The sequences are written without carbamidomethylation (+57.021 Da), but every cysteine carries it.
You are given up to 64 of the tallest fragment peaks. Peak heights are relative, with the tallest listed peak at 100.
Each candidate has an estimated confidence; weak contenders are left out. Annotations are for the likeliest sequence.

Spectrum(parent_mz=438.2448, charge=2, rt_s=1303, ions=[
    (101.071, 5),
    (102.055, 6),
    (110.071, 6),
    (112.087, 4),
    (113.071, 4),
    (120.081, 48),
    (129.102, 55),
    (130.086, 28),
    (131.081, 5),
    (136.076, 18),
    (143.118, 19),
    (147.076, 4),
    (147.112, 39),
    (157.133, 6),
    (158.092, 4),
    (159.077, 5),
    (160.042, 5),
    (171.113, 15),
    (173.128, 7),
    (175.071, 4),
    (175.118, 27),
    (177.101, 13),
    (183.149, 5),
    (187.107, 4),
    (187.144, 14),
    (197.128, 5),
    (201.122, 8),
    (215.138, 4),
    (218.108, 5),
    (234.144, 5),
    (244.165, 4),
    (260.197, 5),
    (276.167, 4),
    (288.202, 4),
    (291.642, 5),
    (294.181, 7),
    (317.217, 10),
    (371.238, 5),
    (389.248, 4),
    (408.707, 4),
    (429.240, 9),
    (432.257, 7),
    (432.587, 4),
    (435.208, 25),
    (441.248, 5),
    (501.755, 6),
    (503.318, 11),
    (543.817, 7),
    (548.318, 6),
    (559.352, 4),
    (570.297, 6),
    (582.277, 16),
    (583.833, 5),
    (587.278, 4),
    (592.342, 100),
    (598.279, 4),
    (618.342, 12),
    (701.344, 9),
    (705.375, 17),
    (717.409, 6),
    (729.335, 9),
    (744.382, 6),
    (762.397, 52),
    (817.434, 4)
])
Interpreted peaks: y1 at 147.112, y2 at 260.197, y3 at 317.217, y5 at 503.318, y6 at 618.342, y7 at 705.375, y8 at 762.397, b2 at 171.113, y1-H2O at 129.102, y1-NH3 at 130.086, y8-H2O at 744.382, b7-H2O at 598.279, a2 at 143.118, prec-H2O^2 at 429.240
ID: LGSDSVGIK (0.99)
PTMs: none; Formula: C37H66N10O14; Calculated mass: 874.4760 Da; Precursor mass error: -1.1 ppm; Intensity explained: 37%; Observed mass: 874.475 Da; Order taken from the database: S5-V6

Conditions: The sample derives from Nicotiana benthamiana. The study searches for proteins that interact with lipid droplet biogenesis factors in plants. GFP-tagged Arabidopsis LDIP and SEIPIN1 (with or without co-expressed LEC2) or free GFP were transiently expressed in Nicotiana benthamiana leaves and captured on GFP-Trap beads, and co-purified proteins were identified by mass spectrometry. Cleaved with trypsin. Data were collected on Q Exactive.